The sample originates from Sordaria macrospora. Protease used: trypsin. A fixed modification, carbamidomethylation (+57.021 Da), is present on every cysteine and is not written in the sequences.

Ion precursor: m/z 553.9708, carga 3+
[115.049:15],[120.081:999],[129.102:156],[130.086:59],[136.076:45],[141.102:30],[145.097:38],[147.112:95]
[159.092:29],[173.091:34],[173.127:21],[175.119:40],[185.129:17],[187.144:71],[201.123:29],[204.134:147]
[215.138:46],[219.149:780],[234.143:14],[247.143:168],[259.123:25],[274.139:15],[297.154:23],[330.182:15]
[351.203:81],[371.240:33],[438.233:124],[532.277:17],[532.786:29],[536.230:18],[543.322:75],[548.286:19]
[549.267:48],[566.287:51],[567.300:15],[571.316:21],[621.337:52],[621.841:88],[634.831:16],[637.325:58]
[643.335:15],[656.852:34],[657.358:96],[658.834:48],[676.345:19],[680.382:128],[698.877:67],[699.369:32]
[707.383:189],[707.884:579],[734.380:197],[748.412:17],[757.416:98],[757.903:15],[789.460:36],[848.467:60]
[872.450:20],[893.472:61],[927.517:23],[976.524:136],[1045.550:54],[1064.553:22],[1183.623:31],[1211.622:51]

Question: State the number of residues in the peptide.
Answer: 15 residues.

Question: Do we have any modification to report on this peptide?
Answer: No modifications to list.

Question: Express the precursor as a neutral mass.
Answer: That works out to 1658.891 Da: (m/z − 1.00728) × 3.

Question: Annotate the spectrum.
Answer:
* 147.112 = y1+ +K
* 204.134 = y2+ +G
* 351.203 = y3+ +F
* 438.233 = y4+ +S
* 566.287 = y5+ +Q
* 637.325 = y6+ +A
* 734.380 = y7+ +P
* 621.337 = y11++
* 656.852 = y12++ +A
* 707.383 = y13++ +T
* 247.143 = b2+ +FV
* 789.460 = b7+
* 129.102 = y1-H2O+
* 130.086 = y1-NH3+
* 549.267 = y5-NH3+
* 698.877 = y13-NH3++
* 330.182 = b3-H2O+
* 219.149 = a2+
* 548.286 = parent-NH3+++
* 145.097 = int TA-CO
* 173.091 = int TA
* 173.127 = int VT-CO
* 187.144 = int TL-CO
* 201.123 = int VT
* 215.138 = int TL
* 274.139 = int TAT
* 297.154 = int PAQ
* 371.240 = int TLR
* 120.081 = imm. F

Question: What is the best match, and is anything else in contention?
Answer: FVTATLRHPAQSFGK [firm, 99%]

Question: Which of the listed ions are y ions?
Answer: y1, y2, y3, y4, y5, y6, y7, y11, y12 and y13.

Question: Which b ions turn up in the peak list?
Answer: b2 and b7.